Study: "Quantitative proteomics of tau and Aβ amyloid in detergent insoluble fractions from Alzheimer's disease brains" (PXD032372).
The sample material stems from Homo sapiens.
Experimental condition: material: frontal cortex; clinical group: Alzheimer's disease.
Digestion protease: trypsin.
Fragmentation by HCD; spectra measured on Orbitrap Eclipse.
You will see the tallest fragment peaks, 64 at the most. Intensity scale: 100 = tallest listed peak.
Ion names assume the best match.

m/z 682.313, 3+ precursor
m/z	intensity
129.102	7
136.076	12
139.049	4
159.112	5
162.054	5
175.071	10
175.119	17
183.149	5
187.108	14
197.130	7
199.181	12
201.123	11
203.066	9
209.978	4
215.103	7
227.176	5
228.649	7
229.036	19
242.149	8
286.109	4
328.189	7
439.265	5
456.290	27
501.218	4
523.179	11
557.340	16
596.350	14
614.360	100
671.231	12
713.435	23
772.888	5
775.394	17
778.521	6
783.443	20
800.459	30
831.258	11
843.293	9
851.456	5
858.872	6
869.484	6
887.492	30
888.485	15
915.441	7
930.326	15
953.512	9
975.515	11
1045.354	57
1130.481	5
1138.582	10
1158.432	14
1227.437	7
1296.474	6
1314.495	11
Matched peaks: int SV-CO (159.11); a2+ (175.07); y1+ (175.12); int SV (187.11); int IS (201.12); b2+ (203.07); int VD (215.10); y4++ (228.65); int VDI (328.19); y4-NH3+ (439.27); y4+ (456.29); b9++ (523.18); y5+ (557.34); y6-H2O+ (596.35); y6+ (614.36); b6+ (671.23); y7+ (713.44); y8-NH3+ (783.44); y8+ (800.46); b7+ (831.26); y9-H2O+ (869.48); y9+ (887.49); b8+ (930.33); b9+ (1045.35); b10+ (1158.43); b12-H2O+ (1314.50)
Peptide: DSSDEHC(cam)VDISSVGTPLAR, probability 0.99
Mods: carbamidomethylation on C7
Explained intensity: 69%
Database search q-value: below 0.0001
Observed mass: 2043.917 Da